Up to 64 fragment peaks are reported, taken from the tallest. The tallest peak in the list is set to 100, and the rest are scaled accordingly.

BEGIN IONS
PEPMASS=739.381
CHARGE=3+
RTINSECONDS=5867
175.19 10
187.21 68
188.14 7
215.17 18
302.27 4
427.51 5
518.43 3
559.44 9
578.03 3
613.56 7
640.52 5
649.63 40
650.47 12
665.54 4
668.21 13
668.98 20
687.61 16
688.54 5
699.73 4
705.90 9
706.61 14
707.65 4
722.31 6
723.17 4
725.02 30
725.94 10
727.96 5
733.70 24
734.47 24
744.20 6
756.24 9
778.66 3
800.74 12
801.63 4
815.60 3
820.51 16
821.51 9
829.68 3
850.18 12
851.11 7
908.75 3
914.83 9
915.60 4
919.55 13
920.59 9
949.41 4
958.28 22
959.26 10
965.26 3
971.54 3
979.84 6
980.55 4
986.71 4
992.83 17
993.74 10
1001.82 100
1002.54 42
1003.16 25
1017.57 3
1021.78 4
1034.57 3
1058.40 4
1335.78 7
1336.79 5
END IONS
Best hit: unassigned
Neutral mass: 2215.121 Da

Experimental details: Sample conditions: material: plasma extracellular vesicles. Protein digestion was performed with trypsin. How were the spectra acquired? On Orbitrap Fusion Lumos, using HCD. Fragment tolerance: 0.5 m/z.